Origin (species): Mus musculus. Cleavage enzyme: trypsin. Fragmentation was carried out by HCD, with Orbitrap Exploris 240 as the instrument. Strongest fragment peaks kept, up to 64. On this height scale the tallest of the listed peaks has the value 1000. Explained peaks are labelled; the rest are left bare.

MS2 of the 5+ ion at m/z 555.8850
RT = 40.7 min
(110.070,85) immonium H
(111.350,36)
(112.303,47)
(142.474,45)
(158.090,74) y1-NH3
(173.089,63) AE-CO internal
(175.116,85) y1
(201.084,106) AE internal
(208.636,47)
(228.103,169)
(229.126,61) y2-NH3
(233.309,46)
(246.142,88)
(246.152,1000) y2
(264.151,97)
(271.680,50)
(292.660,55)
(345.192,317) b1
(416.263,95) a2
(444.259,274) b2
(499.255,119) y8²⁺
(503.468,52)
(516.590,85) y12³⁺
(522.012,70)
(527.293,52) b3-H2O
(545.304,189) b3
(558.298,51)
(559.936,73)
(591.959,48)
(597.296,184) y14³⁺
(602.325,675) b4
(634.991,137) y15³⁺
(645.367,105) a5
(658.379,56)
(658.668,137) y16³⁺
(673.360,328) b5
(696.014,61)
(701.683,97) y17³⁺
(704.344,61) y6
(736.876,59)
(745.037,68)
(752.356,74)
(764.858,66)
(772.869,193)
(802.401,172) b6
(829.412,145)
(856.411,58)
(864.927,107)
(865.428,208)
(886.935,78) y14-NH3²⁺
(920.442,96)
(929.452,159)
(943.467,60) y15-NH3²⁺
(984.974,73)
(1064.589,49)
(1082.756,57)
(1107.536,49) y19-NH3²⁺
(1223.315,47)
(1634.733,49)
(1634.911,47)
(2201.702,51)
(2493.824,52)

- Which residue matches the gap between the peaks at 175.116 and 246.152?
  Difference 71.036, in line with alanine (A) (residue mass 71.037).

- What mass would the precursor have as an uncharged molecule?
  By the relation M = (m/z − 1.00728) × 5, M is 2774.389 Da.

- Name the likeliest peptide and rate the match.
  #1 (tmt)-DVTGAEALLERHQEHRTEIDAR	99%

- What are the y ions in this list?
  y1, y2, y6, y8, y12, y14, y15, y16 and y17.

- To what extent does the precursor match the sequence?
  The deviation from the calculated m/z of 555.8925 is -13.5 ppm.

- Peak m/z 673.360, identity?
  The annotation at m/z 673.360 is b5, which stands for the first 5 residues (DVTGA), charge 1+.